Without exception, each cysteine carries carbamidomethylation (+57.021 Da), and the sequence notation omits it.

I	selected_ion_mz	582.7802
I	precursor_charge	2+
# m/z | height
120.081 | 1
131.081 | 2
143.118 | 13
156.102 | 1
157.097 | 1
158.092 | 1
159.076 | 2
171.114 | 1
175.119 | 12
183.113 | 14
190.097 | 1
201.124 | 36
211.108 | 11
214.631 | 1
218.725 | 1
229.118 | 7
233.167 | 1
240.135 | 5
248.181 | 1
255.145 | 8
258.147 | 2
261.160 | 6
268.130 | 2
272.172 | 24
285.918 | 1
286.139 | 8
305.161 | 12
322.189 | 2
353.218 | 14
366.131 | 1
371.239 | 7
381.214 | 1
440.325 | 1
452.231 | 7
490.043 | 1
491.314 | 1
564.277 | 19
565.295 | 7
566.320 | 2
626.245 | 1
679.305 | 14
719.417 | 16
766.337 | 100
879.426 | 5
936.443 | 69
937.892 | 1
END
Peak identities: 175.119 -> y1 | 272.172 -> y2 | 564.277 -> y4 | 679.305 -> y5 | 766.337 -> y6 | 879.426 -> y7 | 936.443 -> y8 | 229.118 -> b2 | 286.139 -> b3 | 158.092 -> y1-17 | 255.145 -> y2-17 | 211.108 -> b2-18 | 268.130 -> b3-18 | 381.214 -> b4-18 | 201.124 -> a2 | 258.147 -> a3 | 143.118 -> int(GI-28) | 157.097 -> int(VG) | 171.114 -> int(GI) | 366.131 -> int(SDY)
Assignment: EVGISDYEPR (0.99)
Modified residues: none
Mass error: -0.0 ppm
Intensity explained: 75%
Bonds covered: 7 of 9
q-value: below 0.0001
Protein's organism: Trichoplusia ni
Precursor neutral mass: 1163.546 Da
Order not shown by the fragments: E1-V2, Y7-E8

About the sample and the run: Species listed for the study: Spodoptera frugiperda and Trichoplusia ni. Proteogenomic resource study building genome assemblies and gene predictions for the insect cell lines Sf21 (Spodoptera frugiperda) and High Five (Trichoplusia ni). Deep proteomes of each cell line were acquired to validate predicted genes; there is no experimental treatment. Experimental condition: strain: High Five; material: cells; extract: tryptic peptides, high pH reversed-phase prefractionated; method: MaxQuant Andromeda peak list, HCD FTMS. Protease: trypsin. Peaks come from MaxQuant's processed lists, in which most multiply charged fragments are given as 1+.